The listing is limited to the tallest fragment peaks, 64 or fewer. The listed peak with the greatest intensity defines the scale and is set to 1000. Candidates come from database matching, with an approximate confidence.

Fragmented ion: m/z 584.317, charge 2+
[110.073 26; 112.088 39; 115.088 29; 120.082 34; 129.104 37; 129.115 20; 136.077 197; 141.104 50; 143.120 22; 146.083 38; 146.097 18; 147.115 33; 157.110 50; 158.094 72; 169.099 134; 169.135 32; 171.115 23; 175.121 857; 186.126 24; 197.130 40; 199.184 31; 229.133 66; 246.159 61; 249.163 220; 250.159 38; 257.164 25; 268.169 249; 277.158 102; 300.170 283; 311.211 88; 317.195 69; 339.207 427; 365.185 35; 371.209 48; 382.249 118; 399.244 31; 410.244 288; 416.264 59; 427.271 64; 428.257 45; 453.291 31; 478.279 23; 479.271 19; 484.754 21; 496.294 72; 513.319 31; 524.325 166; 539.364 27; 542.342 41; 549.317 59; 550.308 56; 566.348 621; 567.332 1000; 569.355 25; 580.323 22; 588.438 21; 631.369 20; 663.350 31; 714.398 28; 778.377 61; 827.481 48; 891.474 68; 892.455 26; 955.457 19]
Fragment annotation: 147.115 -> y1, 365.185 -> y3, 478.279 -> y4, 549.317 -> y5, 663.350 -> y6, 778.377 -> y7, 891.474 -> y8, 277.158 -> b2, 129.104 -> y1-H2O, 249.163 -> a2, 136.077 -> immonium Y
Shortlist:
1. YLIDNAIM(ox)AK: probable
PTMs: oxidation on M8 | Matched intensity: 13% | Backbone bonds with an ion: 7 of 9 | Protein match: Toxin-antitoxin system HicB family antitoxin (KIJ07_06445, A0ABS7V3T5) | Precursor neutral mass: 1166.619 Da

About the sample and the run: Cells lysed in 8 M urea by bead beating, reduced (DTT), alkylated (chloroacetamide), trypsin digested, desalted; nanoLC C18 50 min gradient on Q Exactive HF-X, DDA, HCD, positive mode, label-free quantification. The protein sample was treated with trypsin for digestion. Mass spectrometer Q Exactive HF-X, fragmentation HCD.